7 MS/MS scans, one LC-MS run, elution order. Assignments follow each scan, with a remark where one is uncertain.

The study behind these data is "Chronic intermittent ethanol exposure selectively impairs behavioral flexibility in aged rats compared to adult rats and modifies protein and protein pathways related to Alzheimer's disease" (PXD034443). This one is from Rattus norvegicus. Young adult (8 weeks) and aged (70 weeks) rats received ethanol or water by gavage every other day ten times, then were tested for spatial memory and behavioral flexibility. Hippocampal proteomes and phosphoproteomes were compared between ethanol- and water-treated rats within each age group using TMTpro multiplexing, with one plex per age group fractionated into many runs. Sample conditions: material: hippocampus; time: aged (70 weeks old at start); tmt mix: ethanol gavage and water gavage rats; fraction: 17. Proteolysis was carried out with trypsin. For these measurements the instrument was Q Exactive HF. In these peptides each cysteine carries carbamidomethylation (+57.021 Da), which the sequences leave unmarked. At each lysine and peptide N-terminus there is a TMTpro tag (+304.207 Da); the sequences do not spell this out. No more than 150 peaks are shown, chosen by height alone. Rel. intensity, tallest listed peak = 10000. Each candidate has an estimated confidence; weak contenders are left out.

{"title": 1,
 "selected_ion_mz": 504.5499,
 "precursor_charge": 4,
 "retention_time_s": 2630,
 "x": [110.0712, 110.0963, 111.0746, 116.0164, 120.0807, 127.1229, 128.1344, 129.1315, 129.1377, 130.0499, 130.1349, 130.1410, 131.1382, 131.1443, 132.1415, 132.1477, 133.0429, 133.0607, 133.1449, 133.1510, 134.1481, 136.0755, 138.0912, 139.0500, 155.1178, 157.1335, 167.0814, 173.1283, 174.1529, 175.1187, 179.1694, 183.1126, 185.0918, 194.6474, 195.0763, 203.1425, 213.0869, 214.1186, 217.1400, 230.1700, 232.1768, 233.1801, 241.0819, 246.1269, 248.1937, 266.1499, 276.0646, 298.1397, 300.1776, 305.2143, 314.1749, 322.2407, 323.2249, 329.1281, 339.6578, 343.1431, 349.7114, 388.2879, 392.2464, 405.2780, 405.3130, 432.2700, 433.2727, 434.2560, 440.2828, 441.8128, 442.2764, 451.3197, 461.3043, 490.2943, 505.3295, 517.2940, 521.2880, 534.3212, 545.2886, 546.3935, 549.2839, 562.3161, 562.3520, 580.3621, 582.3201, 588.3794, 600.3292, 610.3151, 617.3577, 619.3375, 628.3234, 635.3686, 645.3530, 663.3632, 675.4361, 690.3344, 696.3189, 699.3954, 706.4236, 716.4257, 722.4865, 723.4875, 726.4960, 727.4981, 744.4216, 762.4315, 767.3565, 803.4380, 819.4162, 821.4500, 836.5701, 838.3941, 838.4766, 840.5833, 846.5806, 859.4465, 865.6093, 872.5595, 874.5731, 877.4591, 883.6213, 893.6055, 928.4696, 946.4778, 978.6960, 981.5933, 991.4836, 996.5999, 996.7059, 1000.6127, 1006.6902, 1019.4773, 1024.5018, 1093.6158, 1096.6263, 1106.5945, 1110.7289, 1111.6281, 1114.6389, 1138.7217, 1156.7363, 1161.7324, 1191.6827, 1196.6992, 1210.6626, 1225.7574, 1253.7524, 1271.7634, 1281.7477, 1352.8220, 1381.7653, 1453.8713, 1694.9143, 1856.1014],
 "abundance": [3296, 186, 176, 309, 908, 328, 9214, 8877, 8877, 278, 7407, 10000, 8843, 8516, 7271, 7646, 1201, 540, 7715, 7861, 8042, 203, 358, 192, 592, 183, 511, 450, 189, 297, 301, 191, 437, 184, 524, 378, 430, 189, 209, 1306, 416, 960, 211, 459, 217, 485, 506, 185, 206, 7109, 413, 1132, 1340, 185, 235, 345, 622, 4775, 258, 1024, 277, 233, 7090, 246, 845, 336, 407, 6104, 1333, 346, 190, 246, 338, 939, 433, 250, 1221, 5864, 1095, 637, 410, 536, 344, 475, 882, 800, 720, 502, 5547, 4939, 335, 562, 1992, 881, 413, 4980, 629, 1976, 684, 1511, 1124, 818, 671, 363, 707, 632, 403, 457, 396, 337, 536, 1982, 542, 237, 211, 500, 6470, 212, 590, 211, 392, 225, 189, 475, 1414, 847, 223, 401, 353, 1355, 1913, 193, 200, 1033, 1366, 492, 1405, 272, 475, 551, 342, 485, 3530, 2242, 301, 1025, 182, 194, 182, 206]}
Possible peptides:
#1 QETVD[Dehydrated]CLKK [fair]
#2 QET[Dehydrated]VDCLKK [speculative]
Assigned peaks, taking the likeliest candidate: tag reporter (127.12), tag reporter (128.13), tag reporter (129.13), tag reporter (129.14), tag reporter (130.13), tag reporter (130.14), tag reporter (131.14), tag reporter (131.14), tag reporter (132.14), tag reporter (132.15), imm(C(cam)) (133.04), tag reporter (133.14), tag reporter (133.15), tag reporter (134.15), internal TVD[Dehydrated] (298.14), whole tag (305.21), a1 (405.28), b1 (433.27), y1 (451.32), a2 (534.32), b2-NH3 (545.29), internal LK (546.39), b2 (562.32), a3 (635.37), b3-H2O (645.35), b3 (663.36), internal CLK (706.42), b4-H2O (744.42), b4 (762.43), internal D[Dehydrated]CLK (803.44), b5 (859.45), y2-H2O (865.61), y2 (883.62), y3-H2O (978.70), a6 (991.48), y3 (996.71), b6 (1019.48), y4-H2O (1138.72), y4 (1156.74), y5 (1253.75), y6 (1352.82), y7 (1453.87)

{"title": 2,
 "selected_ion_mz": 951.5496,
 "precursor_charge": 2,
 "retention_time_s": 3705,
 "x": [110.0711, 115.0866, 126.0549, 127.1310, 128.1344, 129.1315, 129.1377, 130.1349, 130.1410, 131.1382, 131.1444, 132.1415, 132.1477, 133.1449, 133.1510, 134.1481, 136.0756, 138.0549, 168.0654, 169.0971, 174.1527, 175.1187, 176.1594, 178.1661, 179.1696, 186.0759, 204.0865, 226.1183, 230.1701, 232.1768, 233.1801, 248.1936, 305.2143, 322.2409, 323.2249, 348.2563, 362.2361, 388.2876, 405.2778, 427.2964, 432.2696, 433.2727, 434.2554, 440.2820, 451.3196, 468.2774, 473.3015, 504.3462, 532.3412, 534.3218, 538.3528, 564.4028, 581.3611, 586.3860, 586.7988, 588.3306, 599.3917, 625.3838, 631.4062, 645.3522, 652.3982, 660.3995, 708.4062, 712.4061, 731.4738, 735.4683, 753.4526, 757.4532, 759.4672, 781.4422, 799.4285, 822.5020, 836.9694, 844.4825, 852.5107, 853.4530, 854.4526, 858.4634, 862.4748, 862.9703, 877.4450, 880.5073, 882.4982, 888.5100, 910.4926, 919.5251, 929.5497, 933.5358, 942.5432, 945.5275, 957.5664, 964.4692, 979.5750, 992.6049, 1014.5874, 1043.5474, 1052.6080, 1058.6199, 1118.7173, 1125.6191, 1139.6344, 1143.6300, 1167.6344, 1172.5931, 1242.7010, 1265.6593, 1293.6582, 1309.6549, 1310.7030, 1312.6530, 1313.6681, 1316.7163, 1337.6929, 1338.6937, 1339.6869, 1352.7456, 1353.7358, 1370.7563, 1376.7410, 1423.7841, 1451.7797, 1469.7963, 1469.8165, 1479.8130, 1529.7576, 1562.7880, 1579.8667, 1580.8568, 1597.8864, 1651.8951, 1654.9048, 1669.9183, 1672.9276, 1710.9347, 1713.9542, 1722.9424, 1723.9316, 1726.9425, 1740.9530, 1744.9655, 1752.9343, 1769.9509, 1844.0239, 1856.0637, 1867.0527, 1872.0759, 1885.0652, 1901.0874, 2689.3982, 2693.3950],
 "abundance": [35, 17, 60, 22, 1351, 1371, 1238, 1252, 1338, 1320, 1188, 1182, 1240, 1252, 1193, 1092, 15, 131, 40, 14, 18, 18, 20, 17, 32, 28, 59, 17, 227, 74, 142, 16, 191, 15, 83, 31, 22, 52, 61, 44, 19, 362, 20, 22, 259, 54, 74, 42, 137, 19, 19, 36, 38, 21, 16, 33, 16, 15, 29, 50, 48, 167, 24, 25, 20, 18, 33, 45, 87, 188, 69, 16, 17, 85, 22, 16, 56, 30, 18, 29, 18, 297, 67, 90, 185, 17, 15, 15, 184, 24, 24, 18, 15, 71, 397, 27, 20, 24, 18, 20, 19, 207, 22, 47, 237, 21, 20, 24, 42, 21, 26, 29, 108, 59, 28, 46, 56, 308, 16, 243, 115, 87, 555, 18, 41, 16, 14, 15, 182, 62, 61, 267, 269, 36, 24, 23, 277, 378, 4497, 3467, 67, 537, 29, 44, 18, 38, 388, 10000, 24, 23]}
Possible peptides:
#1 QVQVEGLSGNIK and a sodium ion in place of a proton (+21.982 Da), position not fixed by the fragments [tentative]
Assigned peaks: tag reporter (127.13), tag reporter (128.13), tag reporter (129.13), tag reporter (129.14), tag reporter (130.13), tag reporter (130.14), tag reporter (131.14), tag reporter (131.14), tag reporter (132.14), tag reporter (132.15), tag reporter (133.14), tag reporter (133.15), tag reporter (134.15), whole tag (305.21), a1 (405.28), b1 (433.27), y1 (451.32), a2 (504.35), b2 (532.34), y2 (564.40), b3 (660.40), a4 (731.47), y4 (735.47), b4 (759.47), y5 (822.50), a5 (882.50), b5 (910.49), precursor-H2O++ (942.54), y7 (992.60), y8-H2O (1125.62), a8 (1139.63), y8 (1143.63), b8 (1167.63), y9 (1242.70), y10-H2O (1352.75), y10-NH3 (1353.74), y10 (1370.76), a11 (1423.78), b11 (1451.78), y11 (1469.82)

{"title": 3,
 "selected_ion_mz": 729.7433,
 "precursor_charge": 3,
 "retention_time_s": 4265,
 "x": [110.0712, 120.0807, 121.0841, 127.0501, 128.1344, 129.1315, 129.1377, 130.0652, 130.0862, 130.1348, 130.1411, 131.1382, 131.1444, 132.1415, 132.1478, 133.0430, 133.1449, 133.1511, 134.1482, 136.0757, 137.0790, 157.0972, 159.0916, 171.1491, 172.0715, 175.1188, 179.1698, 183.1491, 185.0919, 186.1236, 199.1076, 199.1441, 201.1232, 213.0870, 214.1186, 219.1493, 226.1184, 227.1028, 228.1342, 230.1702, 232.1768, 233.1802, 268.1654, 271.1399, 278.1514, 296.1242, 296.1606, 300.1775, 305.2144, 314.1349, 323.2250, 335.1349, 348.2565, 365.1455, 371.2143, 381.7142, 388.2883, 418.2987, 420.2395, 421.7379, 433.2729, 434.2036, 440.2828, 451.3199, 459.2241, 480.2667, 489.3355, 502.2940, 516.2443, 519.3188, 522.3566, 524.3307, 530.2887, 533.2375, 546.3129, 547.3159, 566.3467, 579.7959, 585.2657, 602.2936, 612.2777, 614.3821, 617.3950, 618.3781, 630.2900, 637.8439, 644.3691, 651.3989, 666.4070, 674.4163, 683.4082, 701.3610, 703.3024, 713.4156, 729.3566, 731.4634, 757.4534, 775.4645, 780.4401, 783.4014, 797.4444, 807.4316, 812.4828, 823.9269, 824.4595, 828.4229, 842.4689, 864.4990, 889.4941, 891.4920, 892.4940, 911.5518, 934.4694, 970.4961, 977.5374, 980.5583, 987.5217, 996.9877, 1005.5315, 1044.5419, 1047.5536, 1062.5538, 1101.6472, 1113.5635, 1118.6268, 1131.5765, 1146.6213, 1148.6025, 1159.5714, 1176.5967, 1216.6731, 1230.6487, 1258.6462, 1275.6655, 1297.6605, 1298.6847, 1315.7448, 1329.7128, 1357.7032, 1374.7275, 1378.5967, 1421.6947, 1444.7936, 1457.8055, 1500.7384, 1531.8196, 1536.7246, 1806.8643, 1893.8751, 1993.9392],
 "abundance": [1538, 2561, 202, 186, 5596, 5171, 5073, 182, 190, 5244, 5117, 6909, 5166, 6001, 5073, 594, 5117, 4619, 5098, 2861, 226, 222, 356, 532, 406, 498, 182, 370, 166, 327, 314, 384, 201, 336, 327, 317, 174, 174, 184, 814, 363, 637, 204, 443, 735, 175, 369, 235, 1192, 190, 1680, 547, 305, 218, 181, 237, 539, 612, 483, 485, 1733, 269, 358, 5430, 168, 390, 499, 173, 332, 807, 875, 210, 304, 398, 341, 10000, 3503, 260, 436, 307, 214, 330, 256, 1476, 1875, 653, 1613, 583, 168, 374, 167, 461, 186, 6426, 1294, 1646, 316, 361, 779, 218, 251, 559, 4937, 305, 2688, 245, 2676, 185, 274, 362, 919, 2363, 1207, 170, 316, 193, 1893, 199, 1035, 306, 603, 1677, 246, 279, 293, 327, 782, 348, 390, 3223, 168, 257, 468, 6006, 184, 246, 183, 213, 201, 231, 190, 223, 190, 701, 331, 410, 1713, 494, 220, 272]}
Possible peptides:
#1 QNPPTYGNVVVFDK at M+1 [firm]
Modifications: only the fixed ones
Assigned peaks: imm(F) (120.08), imm(F) isotope (121.08), tag reporter (128.13), tag reporter (129.13), tag reporter (129.14), tag reporter (130.13), tag reporter (130.14), tag reporter (131.14), tag reporter (131.14), tag reporter (132.14), tag reporter (132.15), tag reporter (133.14), tag reporter (133.15), tag reporter (134.15), imm(Y) (136.08), imm(Y) isotope (137.08), internal VV-CO (171.15), internal GN (172.07), internal NV-CO (186.12), internal PT (199.11), internal VV (199.14), internal NV (214.12), internal GNV (271.14), internal PPT-H2O (278.15), internal PPT (296.16), whole tag (305.21), internal YGN (335.13), b1 (433.27), internal YGNV (434.20), y1 (451.32), internal PPTY (459.22), internal PPTYG (516.24), a2 (519.32), b2-NH3 (530.29), internal PTYGN (533.24), b2 (547.32), y2 (566.35), internal PPTYGN (630.29), b3 (644.37), y3 (713.42), y4 (812.48), b5-H2O (824.46), b5 (842.47), y5 (911.55), a6 (977.54), b6-H2O (987.52), b6 (1005.53), b7-H2O (1044.54), b7 (1062.55), a8 (1148.60), b8-NH3 (1159.57), b8 (1176.60), b9-NH3 (1258.65), b9 (1275.67), b10-NH3 (1357.70), b10 (1374.73)

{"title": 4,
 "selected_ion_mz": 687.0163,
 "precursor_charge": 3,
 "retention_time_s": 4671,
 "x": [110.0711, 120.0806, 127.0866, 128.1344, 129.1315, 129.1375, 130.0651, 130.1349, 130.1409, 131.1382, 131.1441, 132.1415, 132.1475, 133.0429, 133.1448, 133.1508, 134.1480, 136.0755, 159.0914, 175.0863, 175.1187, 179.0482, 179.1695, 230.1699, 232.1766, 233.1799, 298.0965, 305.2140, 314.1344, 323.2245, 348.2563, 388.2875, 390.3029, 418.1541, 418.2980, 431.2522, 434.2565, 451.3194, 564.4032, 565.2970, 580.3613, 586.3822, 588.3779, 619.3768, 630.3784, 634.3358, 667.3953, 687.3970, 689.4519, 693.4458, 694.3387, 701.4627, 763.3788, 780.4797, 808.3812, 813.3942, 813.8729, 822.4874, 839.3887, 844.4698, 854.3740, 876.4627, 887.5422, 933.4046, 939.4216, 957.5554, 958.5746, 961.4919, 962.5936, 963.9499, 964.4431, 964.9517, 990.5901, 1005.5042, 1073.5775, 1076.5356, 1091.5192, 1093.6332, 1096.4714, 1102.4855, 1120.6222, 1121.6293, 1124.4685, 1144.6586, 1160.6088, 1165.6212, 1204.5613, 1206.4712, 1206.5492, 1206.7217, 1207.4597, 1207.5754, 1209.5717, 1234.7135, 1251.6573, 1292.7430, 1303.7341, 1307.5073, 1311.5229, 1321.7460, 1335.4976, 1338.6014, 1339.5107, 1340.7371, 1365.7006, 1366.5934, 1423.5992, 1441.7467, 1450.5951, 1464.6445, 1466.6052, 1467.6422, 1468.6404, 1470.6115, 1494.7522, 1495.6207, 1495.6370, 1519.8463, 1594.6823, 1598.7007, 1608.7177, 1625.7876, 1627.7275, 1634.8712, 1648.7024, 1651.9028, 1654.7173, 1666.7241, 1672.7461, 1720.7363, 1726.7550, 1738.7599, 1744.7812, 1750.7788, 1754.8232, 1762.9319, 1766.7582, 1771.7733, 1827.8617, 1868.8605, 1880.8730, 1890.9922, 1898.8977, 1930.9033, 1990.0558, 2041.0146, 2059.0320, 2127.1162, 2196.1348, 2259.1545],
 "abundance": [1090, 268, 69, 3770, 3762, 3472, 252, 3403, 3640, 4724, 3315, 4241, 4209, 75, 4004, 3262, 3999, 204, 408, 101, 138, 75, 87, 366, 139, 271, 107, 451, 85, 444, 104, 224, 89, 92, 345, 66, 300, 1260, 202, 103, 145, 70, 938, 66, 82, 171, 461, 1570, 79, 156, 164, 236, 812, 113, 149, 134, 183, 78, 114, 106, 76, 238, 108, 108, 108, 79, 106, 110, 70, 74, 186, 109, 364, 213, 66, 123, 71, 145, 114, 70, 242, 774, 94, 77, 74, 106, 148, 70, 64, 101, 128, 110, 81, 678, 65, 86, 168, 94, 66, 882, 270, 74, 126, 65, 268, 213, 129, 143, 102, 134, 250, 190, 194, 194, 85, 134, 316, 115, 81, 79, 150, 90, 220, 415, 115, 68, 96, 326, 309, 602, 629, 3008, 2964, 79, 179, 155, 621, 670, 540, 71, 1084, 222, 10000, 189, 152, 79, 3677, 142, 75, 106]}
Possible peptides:
#1 EMENMYIEELK and a sodium ion in place of a proton (+21.982 Da), position not fixed by the fragments [tentative]
Assigned peaks: tag reporter (128.13), tag reporter (129.13), tag reporter (129.14), tag reporter (130.13), tag reporter (130.14), tag reporter (131.14), tag reporter (131.14), tag reporter (132.14), tag reporter (132.15), tag reporter (133.14), tag reporter (133.15), tag reporter (134.15), imm(Y) (136.08), whole tag (305.21), b1 (434.26), y1 (451.32), y2 (564.40), b2 (565.30), y3 (693.45), b3 (694.34), b4 (808.38), y10++ (813.39), y4 (844.47), b5 (939.42), y5 (957.56), b6 (1102.49), y6 (1120.62), y7 (1251.66), a8 (1338.60), y8 (1365.70), b8 (1366.59), a9 (1467.64), a9 isotope (1468.64), y9 (1494.75), b9 (1495.64), b10 (1608.72), y10 (1625.79), precursor (2059.03)

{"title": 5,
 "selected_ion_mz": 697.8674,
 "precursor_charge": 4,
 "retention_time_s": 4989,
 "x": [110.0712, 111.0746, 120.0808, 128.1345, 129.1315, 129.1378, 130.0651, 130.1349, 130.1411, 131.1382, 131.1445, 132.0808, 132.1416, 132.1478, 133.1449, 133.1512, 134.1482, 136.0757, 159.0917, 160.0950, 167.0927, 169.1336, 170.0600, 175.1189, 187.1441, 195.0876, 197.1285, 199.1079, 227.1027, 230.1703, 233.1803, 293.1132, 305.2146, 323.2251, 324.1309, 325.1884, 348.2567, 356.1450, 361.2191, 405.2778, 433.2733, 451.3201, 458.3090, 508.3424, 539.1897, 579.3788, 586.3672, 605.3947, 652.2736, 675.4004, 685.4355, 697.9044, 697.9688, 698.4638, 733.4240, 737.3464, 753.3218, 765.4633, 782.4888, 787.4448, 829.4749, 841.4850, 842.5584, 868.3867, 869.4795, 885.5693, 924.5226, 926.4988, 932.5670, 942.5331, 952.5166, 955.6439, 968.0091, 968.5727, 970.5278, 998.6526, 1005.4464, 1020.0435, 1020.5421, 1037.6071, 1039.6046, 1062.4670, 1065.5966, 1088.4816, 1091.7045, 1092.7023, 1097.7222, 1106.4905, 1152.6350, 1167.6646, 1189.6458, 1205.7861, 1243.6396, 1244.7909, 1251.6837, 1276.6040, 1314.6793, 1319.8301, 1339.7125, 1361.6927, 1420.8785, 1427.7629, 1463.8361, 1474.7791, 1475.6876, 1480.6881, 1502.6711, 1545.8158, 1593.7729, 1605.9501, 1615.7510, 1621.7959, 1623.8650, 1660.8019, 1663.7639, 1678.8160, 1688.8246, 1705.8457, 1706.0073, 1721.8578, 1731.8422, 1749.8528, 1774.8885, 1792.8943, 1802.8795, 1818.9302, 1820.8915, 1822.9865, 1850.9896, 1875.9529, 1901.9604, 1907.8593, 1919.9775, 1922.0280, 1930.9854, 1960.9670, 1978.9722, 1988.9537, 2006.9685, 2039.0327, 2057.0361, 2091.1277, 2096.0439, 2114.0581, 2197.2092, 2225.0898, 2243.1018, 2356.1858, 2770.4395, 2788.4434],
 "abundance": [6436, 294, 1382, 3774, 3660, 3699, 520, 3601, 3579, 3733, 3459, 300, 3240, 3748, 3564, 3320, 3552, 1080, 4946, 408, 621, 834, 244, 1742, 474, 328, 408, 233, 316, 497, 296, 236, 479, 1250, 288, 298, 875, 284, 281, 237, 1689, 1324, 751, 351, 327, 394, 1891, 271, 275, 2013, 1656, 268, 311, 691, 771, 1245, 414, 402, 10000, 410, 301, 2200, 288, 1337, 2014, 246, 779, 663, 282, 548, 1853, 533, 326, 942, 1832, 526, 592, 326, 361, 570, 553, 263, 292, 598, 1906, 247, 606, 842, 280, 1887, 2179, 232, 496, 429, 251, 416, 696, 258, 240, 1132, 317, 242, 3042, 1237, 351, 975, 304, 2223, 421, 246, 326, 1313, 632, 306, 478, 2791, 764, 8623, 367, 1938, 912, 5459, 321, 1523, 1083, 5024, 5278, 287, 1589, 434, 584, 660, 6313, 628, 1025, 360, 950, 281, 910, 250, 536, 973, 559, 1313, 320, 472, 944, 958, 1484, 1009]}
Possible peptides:
#1 QIEGHTICALGDGAAWPVQGLIR, carrying a sodium ion in place of a proton (+21.982 Da) at an undetermined site [good]
Assigned peaks: imm(H) (110.07), imm(H) isotope (111.07), tag reporter (128.13), tag reporter (129.13), tag reporter (129.14), tag reporter (130.13), tag reporter (130.14), tag reporter (131.14), tag reporter (131.14), tag reporter (132.14), tag reporter (132.15), tag reporter (133.14), tag reporter (133.15), tag reporter (134.15), imm(W) (159.09), imm(W) isotope (160.10), internal GH-CO (167.09), internal PV-CO (169.13), y1 (175.12), internal GH (195.09), internal PV (197.13), whole tag (305.21), internal EGH (324.13), internal PVQ (325.19), a1 (405.28), b1 (433.27), y4 (458.31), y5 (586.37), b3 (675.40), y6 (685.44), y7-NH3 (765.46), y7 (782.49), a5 (841.49), b5 (869.48), a6 (942.53), b6-H2O (952.52), y8 (968.57), b6 (970.53), y9 (1039.60), b7-H2O (1065.60), y11 (1167.66), b8 (1243.64), b9 (1314.68), y13 (1361.69), b10 (1427.76), y14 (1474.78), y15 (1545.82), b12 (1621.80), b13-H2O (1660.80), b13 (1678.82), y16-NH3 (1688.82), y16 (1705.85), a14 (1721.86), b14-H2O (1731.84), b14 (1749.85), a15 (1792.89), b15-H2O (1802.88), y17 (1818.93), b15 (1820.89), y18-H2O (1901.96), y18 (1919.98), a16 (1978.97), b16-H2O (1988.95), b16 (2006.97), y19-H2O (2039.03), y19 (2057.04), y20-H2O (2096.04), y20 (2114.06), y21-H2O (2225.09), y21 (2243.10), y22 (2356.19), precursor (2788.44)

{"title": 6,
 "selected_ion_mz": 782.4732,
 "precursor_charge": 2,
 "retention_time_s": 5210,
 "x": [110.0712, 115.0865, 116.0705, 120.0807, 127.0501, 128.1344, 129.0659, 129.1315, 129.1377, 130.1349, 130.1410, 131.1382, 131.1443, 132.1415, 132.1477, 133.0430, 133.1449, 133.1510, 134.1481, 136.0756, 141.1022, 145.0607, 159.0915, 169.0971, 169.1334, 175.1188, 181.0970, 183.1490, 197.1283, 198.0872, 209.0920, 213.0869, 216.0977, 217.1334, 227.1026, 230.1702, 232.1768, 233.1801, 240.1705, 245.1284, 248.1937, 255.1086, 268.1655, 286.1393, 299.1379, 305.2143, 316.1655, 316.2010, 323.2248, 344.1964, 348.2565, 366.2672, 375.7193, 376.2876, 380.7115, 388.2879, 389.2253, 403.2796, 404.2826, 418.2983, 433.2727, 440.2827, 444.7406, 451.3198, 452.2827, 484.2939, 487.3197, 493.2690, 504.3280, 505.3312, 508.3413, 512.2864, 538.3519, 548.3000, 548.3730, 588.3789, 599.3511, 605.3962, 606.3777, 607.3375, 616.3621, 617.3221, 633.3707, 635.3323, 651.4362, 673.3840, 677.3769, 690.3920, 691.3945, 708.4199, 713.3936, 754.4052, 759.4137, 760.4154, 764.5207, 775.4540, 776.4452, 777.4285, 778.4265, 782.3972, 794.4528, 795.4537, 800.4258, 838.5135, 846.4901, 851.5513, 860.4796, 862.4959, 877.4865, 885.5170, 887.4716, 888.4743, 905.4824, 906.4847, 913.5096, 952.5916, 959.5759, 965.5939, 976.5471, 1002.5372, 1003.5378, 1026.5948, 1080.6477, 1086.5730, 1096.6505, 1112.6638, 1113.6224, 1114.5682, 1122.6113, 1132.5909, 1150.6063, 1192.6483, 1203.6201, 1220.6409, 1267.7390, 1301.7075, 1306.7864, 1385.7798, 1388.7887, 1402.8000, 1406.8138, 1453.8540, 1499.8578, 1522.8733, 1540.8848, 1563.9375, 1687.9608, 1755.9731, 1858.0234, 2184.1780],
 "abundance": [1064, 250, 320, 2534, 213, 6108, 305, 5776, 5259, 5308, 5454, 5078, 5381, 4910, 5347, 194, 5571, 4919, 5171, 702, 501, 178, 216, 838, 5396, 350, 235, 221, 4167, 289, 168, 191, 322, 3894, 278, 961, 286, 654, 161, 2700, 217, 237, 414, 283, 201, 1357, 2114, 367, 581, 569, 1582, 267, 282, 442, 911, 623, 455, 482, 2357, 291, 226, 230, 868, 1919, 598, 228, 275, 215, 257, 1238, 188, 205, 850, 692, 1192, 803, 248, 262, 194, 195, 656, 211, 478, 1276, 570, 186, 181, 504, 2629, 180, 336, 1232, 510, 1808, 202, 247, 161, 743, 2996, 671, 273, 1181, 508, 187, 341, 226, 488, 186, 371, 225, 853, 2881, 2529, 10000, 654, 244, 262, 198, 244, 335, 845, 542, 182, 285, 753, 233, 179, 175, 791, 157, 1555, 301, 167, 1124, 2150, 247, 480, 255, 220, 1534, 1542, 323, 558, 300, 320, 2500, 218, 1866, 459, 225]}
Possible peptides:
#1 FFNSLLSK [good]
Modifications: only the fixed ones
Mass error: +0.1 ppm
Assigned peaks: imm(F) (120.08), tag reporter (128.13), tag reporter (129.13), tag reporter (129.14), tag reporter (130.13), tag reporter (130.14), tag reporter (131.14), tag reporter (131.14), tag reporter (132.14), tag reporter (132.15), tag reporter (133.14), tag reporter (133.15), tag reporter (134.15), whole tag (305.21), y1 (451.32), b1 (452.28), y2 (538.35), b2 (599.35), y3 (651.44), b3 (713.39), y4 (764.52), b4 (800.43), y5 (851.55), a5 (885.52), b5 (913.51), y6 (965.59), b6 (1026.59), y7 (1112.66), b7 (1113.62), precursor (1563.94)

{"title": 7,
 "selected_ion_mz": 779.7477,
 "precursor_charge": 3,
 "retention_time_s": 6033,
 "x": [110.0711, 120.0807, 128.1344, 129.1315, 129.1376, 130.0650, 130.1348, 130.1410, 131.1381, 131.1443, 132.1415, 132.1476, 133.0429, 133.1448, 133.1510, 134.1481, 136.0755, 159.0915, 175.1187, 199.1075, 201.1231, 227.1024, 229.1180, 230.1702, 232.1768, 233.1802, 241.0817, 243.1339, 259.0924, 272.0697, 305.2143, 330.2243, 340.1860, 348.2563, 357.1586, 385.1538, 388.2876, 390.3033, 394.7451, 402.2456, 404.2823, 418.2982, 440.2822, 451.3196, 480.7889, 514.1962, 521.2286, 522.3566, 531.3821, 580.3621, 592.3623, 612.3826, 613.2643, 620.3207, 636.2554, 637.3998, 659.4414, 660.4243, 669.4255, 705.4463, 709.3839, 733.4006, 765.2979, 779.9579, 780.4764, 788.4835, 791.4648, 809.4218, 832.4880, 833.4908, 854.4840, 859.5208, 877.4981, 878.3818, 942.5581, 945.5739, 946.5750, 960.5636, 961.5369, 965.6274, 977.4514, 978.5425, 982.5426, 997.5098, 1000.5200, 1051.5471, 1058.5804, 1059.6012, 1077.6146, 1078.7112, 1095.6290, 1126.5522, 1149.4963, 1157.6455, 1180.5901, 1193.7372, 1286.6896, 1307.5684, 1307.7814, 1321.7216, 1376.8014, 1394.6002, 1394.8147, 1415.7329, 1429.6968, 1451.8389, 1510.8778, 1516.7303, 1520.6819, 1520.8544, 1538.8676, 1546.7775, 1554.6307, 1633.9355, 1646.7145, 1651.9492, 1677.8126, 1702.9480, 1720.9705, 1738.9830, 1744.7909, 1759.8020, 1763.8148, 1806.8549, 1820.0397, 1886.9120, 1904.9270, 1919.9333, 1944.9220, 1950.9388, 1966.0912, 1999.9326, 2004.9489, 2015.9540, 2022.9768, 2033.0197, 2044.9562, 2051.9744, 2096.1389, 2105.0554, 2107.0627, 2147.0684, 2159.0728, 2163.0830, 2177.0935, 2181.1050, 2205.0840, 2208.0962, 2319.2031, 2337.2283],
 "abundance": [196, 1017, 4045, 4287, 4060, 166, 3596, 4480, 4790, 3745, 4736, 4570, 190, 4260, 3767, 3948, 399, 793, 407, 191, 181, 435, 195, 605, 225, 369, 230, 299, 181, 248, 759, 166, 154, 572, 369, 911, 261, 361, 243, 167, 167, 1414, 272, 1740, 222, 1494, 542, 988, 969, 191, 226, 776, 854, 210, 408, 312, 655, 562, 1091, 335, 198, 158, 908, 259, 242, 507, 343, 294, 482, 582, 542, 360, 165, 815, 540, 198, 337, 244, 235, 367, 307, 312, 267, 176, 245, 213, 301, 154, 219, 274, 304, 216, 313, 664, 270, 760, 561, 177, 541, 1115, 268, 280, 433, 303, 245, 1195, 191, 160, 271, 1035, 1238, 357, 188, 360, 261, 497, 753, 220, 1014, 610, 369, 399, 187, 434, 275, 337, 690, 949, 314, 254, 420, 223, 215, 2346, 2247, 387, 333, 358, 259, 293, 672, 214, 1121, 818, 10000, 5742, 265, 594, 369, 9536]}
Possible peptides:
#1 LLEMMEEVQSLQEK with a sodium ion in place of a proton (+21.982 Da); the site is not settled [tentative]
Assigned peaks: tag reporter (128.13), tag reporter (129.13), tag reporter (129.14), tag reporter (130.13), tag reporter (130.14), tag reporter (131.14), tag reporter (131.14), tag reporter (132.14), tag reporter (132.15), tag reporter (133.14), tag reporter (133.15), tag reporter (134.15), whole tag (305.21), a1 (390.30), b1 (418.30), y1 (451.32), b2 (531.38), b3 (660.42), b4 (791.46), b6 (1051.55), y6 (1058.58), y7 (1157.65), b7 (1180.59), y8 (1286.69), y9 (1415.73), y10 (1546.78), y11 (1677.81), y12 (1806.85), b13 (1886.91), y13 (1919.93), precursor (2337.23)